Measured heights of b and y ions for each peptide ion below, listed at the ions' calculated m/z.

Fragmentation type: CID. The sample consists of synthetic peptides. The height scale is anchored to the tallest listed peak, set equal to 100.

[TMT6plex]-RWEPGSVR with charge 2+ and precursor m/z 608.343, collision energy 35
```
515.29;100 <y5>
701.39;65 <b3>
830.42;27 <y7>
386.27;17 <b1>
1041.57;17 <b7>
521.29;14 <b7²⁺>
572.35;11 <b2>
471.75;7 <b6²⁺>
175.12;5 <y1>
644.34;4 <y6>
942.50;4 <b6>
274.19;2 <y2>
855.47;2 <b5>
399.73;1 <b4²⁺>
428.24;1 <b5²⁺>
```

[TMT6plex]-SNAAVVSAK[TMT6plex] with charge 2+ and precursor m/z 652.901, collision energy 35
```
633.41;100 <y4>
534.34;82 <y3>
573.32;78 <b4>
672.39;69 <b5>
771.46;56 <b6>
376.28;52 <y1>
732.48;43 <y5>
502.28;39 <b3>
447.31;36 <y2>
803.52;29 <y6>
858.49;21 <b7>
988.60;21 <y8>
431.25;20 <b2>
874.56;15 <y7>
929.53;14 <b8>
317.20;13 <b1>
494.80;5 <y8²⁺>
366.74;2 <y5²⁺>
402.26;2 <y6²⁺>
437.78;2 <y7²⁺>
```

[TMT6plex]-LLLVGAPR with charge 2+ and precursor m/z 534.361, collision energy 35
```
725.51;100 <b5>
796.55;72 <b6>
343.21;48 <y3>
456.34;40 <b2>
569.42;40 <b3>
612.38;38 <y6>
499.30;31 <y5>
668.49;29 <b4>
400.23;24 <y4>
175.12;8 <y1>
272.17;8 <y2>
893.60;4 <b7>
363.24;2 <y7²⁺>
```

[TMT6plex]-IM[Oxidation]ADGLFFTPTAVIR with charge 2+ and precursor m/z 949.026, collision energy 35
```
1221.70;100 <y11>
676.35;38 <b4>
1051.59;26 <y9>
656.41;25 <y6>
904.53;24 <y8>
757.46;18 <y7>
343.25;15 <b1>
1241.64;15 <b9>
1407.76;15 <y13>
1336.73;14 <y12>
846.46;11 <b6>
993.53;10 <b7>
1554.80;10 <y14>
1140.60;9 <b8>
1164.68;9 <y10>
733.38;7 <b5>
490.29;6 <b2>
611.35;5 <y11²⁺>
1722.93;4 <b14>
1609.85;3 <b13>
458.31;2 <y4>
561.33;2 <b3>
288.20;1 <y2>
777.90;1 <y14²⁺>
```

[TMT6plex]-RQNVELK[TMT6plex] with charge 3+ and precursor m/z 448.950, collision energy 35
```
428.75;100 <b5²⁺>
376.28;54 <y1>
489.36;29 <y2>
618.40;17 <y3>
314.69;10 <b3²⁺>
364.22;6 <b4²⁺>
359.24;5 <y4²⁺>
485.29;5 <b6²⁺>
386.27;4 <b1>
717.47;4 <y4>
245.18;2 <y2²⁺>
257.67;2 <b2²⁺>
416.26;2 <y5²⁺>
480.29;2 <y6²⁺>
628.37;2 <b3>
193.64;1 <b1²⁺>
727.44;1 <b4>
856.48;1 <b5>
```

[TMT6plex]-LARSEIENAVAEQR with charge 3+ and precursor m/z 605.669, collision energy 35
```
756.91;100 <b12²⁺>
692.39;44 <b11²⁺>
656.87;38 <b10²⁺>
303.18;35 <y2>
820.94;25 <b13²⁺>
571.82;20 <b8²⁺>
787.41;15 <y7>
514.80;13 <b7²⁺>
515.27;12 <y9²⁺>
394.21;11 <y7²⁺>
503.26;11 <y4>
657.42;9 <b4>
673.36;9 <y6>
285.70;8 <b3²⁺>
579.79;7 <y10²⁺>
736.88;7 <y13²⁺>
570.39;5 <b3>
916.45;5 <y8>
1029.53;5 <y9>
701.36;4 <y12²⁺>
414.29;3 <b2>
432.22;3 <y3>
450.28;3 <b6²⁺>
899.55;3 <b6>
175.12;2 <y1>
252.13;2 <y4²⁺>
343.25;2 <b1>
607.34;2 <b9²⁺>
1028.59;2 <b7>
1213.67;2 <b9>
301.67;1 <y5²⁺>
329.22;1 <b4²⁺>
458.73;1 <y8²⁺>
623.31;1 <y11²⁺>
786.47;1 <b5>
1142.64;1 <b8>
1158.57;1 <y10>
1245.61;1 <y11>
1312.74;1 <b10>
```

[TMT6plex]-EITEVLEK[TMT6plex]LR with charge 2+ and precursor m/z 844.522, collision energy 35
```
1216.75;100 <y8>
645.46;88 <y3>
702.39;78 <b4>
757.47;77 <b9²⁺>
986.66;75 <y6>
1329.83;74 <y9>
801.46;72 <b5>
359.21;68 <b1>
665.42;68 <y9²⁺>
1043.58;64 <b7>
700.92;52 <b8²⁺>
887.59;52 <y5>
1513.92;51 <b9>
472.30;48 <b2>
774.50;38 <y4>
1115.70;35 <y7>
914.54;30 <b6>
573.34;25 <b3>
444.30;19 <y5²⁺>
1400.84;17 <b8>
493.83;12 <y6²⁺>
558.35;6 <y7²⁺>
608.88;3 <y8²⁺>
288.20;1 <y2>
```

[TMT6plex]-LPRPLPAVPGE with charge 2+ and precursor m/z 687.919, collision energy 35
```
1073.70;100 <b8>
302.13;47 <y3>
537.36;44 <b8²⁺>
1032.58;28 <y10>
614.39;18 <b10²⁺>
487.82;14 <b7²⁺>
343.25;12 <b1>
585.88;12 <b9²⁺>
974.63;10 <b7>
806.54;7 <b5>
452.30;4 <b6²⁺>
596.41;4 <b3>
205.08;2 <y2>
401.20;2 <y4>
403.78;2 <b5²⁺>
472.24;2 <y5>
516.80;2 <y10²⁺>
569.29;2 <y6>
682.38;2 <y7>
779.43;2 <y8>
903.60;1 <b6>
```

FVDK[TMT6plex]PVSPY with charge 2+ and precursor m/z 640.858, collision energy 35
```
1002.58;100 <b7>
279.13;81 <y2>
719.43;71 <b4>
550.32;63 <b8²⁺>
562.29;63 <y5>
915.55;41 <b6>
366.17;29 <y3>
501.79;29 <b7²⁺>
460.28;13 <y6²⁺>
1034.57;12 <y7>
458.28;8 <b6²⁺>
919.55;6 <y6>
517.79;5 <y7²⁺>
362.17;4 <b3>
247.14;3 <b2>
567.32;3 <y8²⁺>
465.23;2 <y4>
816.48;2 <b5>
1099.63;2 <b8>
```